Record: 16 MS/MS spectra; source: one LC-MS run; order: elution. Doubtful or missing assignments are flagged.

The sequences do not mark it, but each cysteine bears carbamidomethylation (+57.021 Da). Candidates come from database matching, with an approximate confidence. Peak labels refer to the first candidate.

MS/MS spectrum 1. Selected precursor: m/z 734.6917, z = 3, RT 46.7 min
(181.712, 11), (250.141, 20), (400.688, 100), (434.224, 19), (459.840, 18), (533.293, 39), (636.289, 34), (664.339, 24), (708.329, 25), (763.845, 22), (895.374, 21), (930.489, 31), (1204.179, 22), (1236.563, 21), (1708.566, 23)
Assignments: 434.224 y4, 930.489 y9, 250.141 b4²⁺, 400.688 b7²⁺ +GED, 636.289 b12²⁺, 763.845 b15²⁺ +PAS
Plausible peptides:
1. RRADGEDGVEGEPASLQTADK with an M+1 precursor (90%)
Taxon: Mus musculus

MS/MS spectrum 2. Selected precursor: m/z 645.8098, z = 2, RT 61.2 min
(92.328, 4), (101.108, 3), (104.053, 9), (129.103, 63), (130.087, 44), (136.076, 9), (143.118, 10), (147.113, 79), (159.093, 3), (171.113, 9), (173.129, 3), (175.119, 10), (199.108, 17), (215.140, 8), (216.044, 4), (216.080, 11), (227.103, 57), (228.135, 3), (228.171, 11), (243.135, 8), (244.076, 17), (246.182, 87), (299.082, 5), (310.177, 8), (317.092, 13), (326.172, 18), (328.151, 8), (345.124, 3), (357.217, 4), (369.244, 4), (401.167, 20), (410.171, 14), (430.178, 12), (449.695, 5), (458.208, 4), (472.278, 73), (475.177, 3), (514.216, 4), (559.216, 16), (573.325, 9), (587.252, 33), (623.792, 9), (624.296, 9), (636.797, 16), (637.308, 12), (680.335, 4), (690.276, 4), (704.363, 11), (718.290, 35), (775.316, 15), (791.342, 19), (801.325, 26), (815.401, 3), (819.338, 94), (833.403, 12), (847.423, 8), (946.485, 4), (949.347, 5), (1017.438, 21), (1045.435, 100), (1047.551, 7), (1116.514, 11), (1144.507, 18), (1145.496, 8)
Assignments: none
Plausible peptides: unassigned

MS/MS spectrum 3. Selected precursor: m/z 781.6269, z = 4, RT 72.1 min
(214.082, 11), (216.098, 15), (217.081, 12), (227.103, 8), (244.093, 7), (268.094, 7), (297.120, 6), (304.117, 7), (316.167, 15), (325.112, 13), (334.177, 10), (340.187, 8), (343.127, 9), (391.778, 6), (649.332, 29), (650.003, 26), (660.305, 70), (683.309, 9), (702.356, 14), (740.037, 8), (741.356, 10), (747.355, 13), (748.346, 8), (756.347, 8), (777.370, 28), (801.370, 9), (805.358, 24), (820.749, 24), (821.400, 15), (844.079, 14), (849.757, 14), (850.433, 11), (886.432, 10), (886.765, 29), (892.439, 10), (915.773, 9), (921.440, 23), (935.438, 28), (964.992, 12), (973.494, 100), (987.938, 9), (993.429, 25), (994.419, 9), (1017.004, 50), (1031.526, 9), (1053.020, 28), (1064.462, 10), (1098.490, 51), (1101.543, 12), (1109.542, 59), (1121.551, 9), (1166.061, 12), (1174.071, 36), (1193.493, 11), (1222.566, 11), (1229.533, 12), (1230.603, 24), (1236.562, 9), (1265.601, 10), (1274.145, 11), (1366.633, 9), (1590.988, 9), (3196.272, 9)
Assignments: 1121.551 y10, 1236.562 y11 +D, 683.309 y12²⁺ +E, 747.355 y13²⁺ +K, 973.494 y17²⁺, 649.332 y17³⁺, 1017.004 y18²⁺ +S, 1109.542 y20²⁺ +NA, 740.037 y20³⁺, 1174.071 y21²⁺ +E, 1230.603 y22²⁺ +L, 820.749 y22³⁺, 1274.145 y23²⁺ +S, 849.757 y23³⁺, 892.439 y24³⁺ +Q, 921.440 y25³⁺ +S, 964.992 y17-NH3²⁺, 214.082 b3-H2O, 343.127 b4-H2O, 935.438 b18-NH3²⁺, 1265.601 b24-H2O²⁺, 216.098 internal SQ, 217.081 internal SE, 227.103 internal PE, 244.093 internal EN, 304.117 internal SSE, 340.187 internal PEI
Plausible peptides:
1. GSSESQSLENASPEILKEDSESSREEVAK with an M+1 precursor (90%)
Taxon: Mus musculus

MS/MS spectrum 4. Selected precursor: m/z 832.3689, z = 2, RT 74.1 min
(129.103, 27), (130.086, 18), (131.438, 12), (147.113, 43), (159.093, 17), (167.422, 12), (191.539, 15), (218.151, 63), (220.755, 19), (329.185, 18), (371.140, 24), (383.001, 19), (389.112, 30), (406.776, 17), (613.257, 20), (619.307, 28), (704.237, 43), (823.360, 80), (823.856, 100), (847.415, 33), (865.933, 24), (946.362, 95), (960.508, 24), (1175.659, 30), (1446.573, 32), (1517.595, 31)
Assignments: 147.113 y1 +K, 218.151 y2 +A, 619.307 y6, 847.415 y8 +EV, 960.508 y9 +L, 389.112 b4, 704.237 b6 +WE, 946.362 b8 +LE, 1446.573 b13, 129.103 y1-H2O, 130.086 y1-NH3, 329.185 y3-H2O, 823.360 parent-H2O²⁺, 823.856 parent-NH3²⁺, 159.093 immonium W
Plausible peptides:
1. M[Oxidation]SGD[Dehydrated]WELEVNGTEAK (45%)
2. M[Oxidation]S[Dehydrated]GDWELEVNGTEAK (35%)
3. M[Oxidation]SGDWE[Dehydrated]LEVNGTEAK (5%)
Taxon: Mus musculus

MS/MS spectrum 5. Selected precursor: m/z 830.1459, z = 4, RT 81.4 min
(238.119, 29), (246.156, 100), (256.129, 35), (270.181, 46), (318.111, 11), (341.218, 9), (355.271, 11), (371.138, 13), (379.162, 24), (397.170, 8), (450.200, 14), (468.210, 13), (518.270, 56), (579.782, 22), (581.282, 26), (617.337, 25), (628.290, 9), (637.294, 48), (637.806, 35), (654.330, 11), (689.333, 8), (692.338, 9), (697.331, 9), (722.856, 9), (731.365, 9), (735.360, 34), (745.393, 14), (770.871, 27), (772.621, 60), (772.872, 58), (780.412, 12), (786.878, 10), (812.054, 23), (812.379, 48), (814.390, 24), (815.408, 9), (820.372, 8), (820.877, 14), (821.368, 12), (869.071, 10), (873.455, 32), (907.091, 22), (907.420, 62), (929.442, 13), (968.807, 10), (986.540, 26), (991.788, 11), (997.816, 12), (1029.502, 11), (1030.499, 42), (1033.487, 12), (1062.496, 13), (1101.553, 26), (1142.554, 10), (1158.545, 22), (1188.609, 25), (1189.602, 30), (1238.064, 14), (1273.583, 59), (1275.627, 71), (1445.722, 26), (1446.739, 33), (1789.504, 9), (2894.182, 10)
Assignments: 246.156 y2 +AR, 735.360 y7, 929.442 y9 +GH, 1030.499 y10 +T, 1158.545 y12 +GA, 579.782 y12²⁺, 1273.583 y13 +N[Deamidated], 637.294 y13²⁺, 770.871 y16²⁺ +PAV, 814.390 y17²⁺ +S, 907.420 y19²⁺ +AD, 812.054 y24³⁺, 869.071 y26³⁺ +GN, 907.091 y27³⁺ +N, 772.621 y31⁴⁺, 628.290 y13-H2O²⁺, 397.170 b4-H2O, 468.210 b5-H2O, 238.119 internal PSA-H2O, 256.129 internal PSA, 772.872 y31⁴⁺ 13C
Plausible peptides:
1. ETPSAINGNPSWHLADSPAVN[Deamidated]GATGHSSSLDAR (90%)
Error: +6.0 ppm

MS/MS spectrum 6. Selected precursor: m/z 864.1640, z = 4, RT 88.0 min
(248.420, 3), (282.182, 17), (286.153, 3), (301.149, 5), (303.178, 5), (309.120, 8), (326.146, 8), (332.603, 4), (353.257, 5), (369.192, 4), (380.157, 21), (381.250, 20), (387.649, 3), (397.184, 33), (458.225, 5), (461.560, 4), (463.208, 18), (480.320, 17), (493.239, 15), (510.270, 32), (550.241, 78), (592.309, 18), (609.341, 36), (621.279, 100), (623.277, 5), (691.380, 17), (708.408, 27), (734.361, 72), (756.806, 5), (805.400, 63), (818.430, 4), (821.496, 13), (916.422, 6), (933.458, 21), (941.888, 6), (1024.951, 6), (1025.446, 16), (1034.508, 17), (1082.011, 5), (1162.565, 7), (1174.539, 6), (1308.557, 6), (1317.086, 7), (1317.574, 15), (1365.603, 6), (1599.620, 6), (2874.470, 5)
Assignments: 303.178 y2 +QR, 463.208 y3 +C, 550.241 y4 +S, 621.279 y5 +A, 734.361 y6 +L, 805.400 y7 +A, 933.458 y8 +Q, 1034.508 y9 +T, 1162.565 y11 +GA, 1024.951 y18²⁺, 1317.086 y24²⁺, 326.146 b3 +NNP, 397.184 b4 +A, 510.270 b5 +I, 609.341 b6 +V, 708.408 b7 +V, 821.496 b8 +I, 286.153 y2-NH3, 916.422 y8-NH3, 458.225 y8-H2O²⁺, 1308.557 y24-NH3²⁺, 309.120 b3-NH3, 380.157 b4-NH3, 493.239 b5-NH3, 592.309 b6-NH3, 691.380 b7-NH3, 369.192 a4, 282.182 internal PAI, 301.149 internal ATQ, 381.250 internal PAIV, 480.320 internal PAIVV
Plausible peptides:
1. NNPAIVVIGNN[Deamidated]GQINYDHQNDGATQALASCQR (45%)
2. NNPAIVVIGNNGQINYDHQN[Deamidated]DGATQALASCQR (20%)
3. NNPAIVVIGNNGQIN[Deamidated]YDHQNDGATQALASCQR (15%)
4. NNPAIVVIGN[Deamidated]NGQINYDHQNDGATQALASCQR (10%)
Taxon: Mus musculus

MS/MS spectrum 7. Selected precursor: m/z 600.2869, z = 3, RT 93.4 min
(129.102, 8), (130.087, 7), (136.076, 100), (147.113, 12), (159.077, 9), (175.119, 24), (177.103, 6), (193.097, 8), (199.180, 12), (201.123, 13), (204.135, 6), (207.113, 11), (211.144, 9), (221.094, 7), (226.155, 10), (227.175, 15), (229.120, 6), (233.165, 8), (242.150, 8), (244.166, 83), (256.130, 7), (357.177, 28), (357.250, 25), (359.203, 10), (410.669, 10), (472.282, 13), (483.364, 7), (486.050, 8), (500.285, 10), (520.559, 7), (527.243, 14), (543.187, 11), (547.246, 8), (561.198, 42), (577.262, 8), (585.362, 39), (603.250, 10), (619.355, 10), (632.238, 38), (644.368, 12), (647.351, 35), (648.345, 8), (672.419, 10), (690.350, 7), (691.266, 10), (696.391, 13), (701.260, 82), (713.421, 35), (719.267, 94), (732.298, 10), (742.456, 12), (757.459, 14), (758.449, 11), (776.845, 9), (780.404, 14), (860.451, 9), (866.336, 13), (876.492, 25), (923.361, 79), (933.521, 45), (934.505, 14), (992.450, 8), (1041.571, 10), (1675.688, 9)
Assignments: 147.113 y1 +K, 244.166 y2 +P, 357.250 y3 +L, 472.282 y4 +D, 585.362 y5 +L, 713.421 y6 +Q, 876.492 y7 +Y, 561.198 b5, 632.238 b6 +A, 719.267 b7 +S, 866.336 b8 +F, 923.361 b9 +G, 129.102 y1-H2O, 130.087 y1-NH3, 226.155 y2-H2O, 696.391 y6-NH3, 543.187 b5-H2O, 701.260 b7-H2O, 159.077 internal SA, 193.097 internal GY-CO, 201.123 internal LD-CO, 211.144 internal LP, 221.094 internal GY, 229.120 internal LD, 242.150 internal QL, 357.177 internal QLD, 136.076 immonium Y
Plausible peptides:
1. M[Oxidation]QDT[Dehydrated]SASFGYQLDLPK (30%)
2. M[Oxidation]QD[Dehydrated]TSASFGYQLDLPK (30%)
3. M[Oxidation]QDTS[Dehydrated]ASFGYQLDLPK (25%)
4. M[Oxidation]QDTSAS[Dehydrated]FGYQLDLPK (5%)
Taxon: Mus musculus

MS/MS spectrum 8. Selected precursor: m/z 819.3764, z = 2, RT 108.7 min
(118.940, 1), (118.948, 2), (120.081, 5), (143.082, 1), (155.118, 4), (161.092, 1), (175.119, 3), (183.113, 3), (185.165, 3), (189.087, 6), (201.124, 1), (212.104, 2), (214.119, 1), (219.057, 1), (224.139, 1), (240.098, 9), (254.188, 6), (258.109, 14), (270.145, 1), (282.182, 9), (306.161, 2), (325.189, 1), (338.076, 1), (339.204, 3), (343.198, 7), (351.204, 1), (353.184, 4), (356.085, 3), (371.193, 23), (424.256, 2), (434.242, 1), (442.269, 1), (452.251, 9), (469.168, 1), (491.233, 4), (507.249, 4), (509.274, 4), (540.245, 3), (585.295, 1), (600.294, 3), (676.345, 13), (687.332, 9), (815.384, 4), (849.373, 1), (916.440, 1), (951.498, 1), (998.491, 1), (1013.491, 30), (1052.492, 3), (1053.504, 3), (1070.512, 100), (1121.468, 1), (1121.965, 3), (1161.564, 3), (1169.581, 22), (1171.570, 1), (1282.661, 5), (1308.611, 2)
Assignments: 175.119 y1 +R, 306.161 y2 +M, 600.294 y4 +FF, 687.332 y5 +S, 815.384 y6 +Q, 916.440 y7 +T, 1013.491 y8 +P, 507.249 y8²⁺, 1070.512 y9 +G, 1169.581 y10 +V, 585.295 y10²⁺, 1282.661 y11 +L, 189.087 b2 +TS, 356.085 b3 +S[Phospho], 469.168 b4 +L, 1052.492 y9-H2O, 676.345 y12-H3PO4²⁺, 258.109 b3-H3PO4, 338.076 b3-H2O, 371.193 b4-H3PO4, 161.092 a2, 120.081 immonium F, 1053.504 y9-H2O 13C
Plausible peptides:
1. TSS[Phospho]LVGPTQSFFMR (98%)
Error: +3.8 ppm
Taxon: Mus musculus

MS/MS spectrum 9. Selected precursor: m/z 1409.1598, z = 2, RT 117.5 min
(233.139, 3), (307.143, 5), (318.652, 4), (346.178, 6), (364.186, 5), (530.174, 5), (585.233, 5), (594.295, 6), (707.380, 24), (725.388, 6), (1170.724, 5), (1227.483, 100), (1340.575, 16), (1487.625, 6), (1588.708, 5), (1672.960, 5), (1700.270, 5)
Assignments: 307.143 y2 +CK, 585.233 y4 +YD, 1227.483 y10, 1340.575 y11 +I, 1487.625 y12 +F, 1588.708 y13 +T, 346.178 internal LSY-H2O, 364.186 internal LSY, 530.174 internal PSDDD
Plausible peptides:
1. DHSFHKLSYLTFIPSDDDIYDCK with an M+1 precursor (90%)

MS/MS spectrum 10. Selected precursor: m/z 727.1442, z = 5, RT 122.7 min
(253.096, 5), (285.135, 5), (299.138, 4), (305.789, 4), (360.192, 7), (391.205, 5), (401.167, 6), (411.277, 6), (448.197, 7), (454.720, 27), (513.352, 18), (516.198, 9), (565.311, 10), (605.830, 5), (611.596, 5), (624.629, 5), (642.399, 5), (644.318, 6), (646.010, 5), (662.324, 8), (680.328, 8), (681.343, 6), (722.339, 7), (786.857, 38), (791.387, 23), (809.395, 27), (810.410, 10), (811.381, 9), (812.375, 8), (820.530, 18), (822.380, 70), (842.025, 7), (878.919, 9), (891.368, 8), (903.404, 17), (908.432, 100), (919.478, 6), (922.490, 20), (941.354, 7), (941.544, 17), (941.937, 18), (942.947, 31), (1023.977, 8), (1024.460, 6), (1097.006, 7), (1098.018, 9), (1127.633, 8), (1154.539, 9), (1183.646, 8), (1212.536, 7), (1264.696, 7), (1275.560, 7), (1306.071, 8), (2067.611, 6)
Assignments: 513.352 y4, 642.399 y5 +E, 941.544 y8 +GLE, 1127.633 y9 +W, 1264.696 y10 +H, 941.937 y15²⁺, 1097.006 y17²⁺ +FY, 1154.539 y18²⁺ +D, 842.025 y20³⁺ +TD, 1306.071 y21²⁺ +S, 903.404 y22³⁺ +P, 285.135 b2 +FH, 448.197 b3 +Y, 662.324 b5 +LT, 809.395 b6 +F, 922.490 b7 +L, 681.343 y11-H2O²⁺, 644.318 b5-H2O, 791.387 b6-H2O, 401.167 internal PSTD, 516.198 internal PSTDD
Plausible peptides:
1. FHYLTFLPSTDDFYDCEVDHWGLEEPLRK with an M+2 precursor (99%)

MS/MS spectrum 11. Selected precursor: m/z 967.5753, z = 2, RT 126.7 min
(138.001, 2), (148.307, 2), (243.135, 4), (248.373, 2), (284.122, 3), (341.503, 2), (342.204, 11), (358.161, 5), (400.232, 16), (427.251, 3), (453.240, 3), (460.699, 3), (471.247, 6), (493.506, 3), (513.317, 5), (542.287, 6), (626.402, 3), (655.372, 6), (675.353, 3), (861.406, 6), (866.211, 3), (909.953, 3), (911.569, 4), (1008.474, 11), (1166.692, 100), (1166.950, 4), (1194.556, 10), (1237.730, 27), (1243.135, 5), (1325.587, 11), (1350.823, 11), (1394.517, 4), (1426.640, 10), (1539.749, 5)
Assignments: 400.232 y4, 513.317 y5 +L, 626.402 y6 +L, 911.569 y9 +SVV, 1166.692 y12 +PSA, 1237.730 y13 +A, 1350.823 y14 +L, 342.204 b3 +LLD, 243.135 internal LE, 358.161 internal DLE, 471.247 internal LDLE
Plausible peptides:
1. LLDLELAPSASVVLLPAGR (90%)
Error: +5.8 ppm

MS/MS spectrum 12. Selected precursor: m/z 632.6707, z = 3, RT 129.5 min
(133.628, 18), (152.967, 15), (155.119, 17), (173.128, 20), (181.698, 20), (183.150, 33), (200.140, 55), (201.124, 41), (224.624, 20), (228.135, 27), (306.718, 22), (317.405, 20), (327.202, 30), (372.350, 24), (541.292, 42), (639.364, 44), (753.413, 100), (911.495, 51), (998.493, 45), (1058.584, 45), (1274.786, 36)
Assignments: 639.364 y5, 753.413 y6 +N, 998.493 y8 +NM, 228.135 b2 +NL, 327.202 b3 +V, 200.140 a2, 173.128 internal SL-CO, 201.124 internal SL
Plausible peptides:
1. NLVSLQELNMNGIFFR with an M+1 precursor (90%)
Taxon: Mus musculus

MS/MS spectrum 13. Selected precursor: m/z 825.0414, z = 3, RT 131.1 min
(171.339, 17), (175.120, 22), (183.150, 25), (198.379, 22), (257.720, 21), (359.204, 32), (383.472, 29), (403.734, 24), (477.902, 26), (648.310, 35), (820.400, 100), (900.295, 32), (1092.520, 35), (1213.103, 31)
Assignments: 175.120 y1 +R, 359.204 y3 +PS, 648.310 y6 +SAM, 820.400 y8 +TA
Plausible peptides:
1. DMNDTLTTALMDACVTASAMPSR with an M+1 precursor (60%)

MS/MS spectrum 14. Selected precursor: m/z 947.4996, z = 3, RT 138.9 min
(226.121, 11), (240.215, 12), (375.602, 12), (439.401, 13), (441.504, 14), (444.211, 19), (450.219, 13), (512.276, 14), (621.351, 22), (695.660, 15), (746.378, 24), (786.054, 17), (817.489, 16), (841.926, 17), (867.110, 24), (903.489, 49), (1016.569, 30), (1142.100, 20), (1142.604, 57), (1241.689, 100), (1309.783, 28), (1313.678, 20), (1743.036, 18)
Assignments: none
Plausible peptides: no reliable match

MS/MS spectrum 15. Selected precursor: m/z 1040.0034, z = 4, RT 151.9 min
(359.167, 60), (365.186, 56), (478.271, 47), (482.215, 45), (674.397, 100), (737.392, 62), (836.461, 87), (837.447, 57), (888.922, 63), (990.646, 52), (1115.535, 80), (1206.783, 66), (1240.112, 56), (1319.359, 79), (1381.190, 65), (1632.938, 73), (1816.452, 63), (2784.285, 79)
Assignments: 365.186 y3 +MSK, 478.271 y4 +I, 674.397 y6 +PV, 359.167 b3 +RSD, 737.392 b7, 836.461 b8 +V
Plausible peptides:
1. RSDPPLAVLTQDNMTVDDIENMINETSYNGFPVIMSK with an M+2 precursor (25%)
2. RSDPPLAVLTQDNMTVDDIENMINETSYN[Deamidated]GFPVIMSK with an M+1 precursor (20%)
3. RSDPPLAVLTQDNMTVDDIENMIN[Deamidated]ETSYNGFPVIMSK with an M+1 precursor (5%)

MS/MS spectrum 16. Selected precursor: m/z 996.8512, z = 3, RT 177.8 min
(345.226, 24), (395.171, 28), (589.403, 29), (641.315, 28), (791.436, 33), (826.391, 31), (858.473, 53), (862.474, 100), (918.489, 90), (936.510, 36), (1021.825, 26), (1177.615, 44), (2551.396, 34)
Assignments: 345.226 y3 +AVR, 791.436 y7, 862.474 y8 +A, 1177.615 y11 +DTV
Plausible peptides:
1. VAYTFDAGPNAVIFTLEDTVAEFVAAVR with an M+2 precursor (60%)

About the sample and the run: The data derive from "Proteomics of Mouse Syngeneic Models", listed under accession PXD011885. The sample was taken from Mus musculus. Experimental condition: strain: A20; tumor type: B cell lymphoma; extract: membrane-enriched fraction. Digestion was done with trypsin. Acquired on Q Exactive with HCD.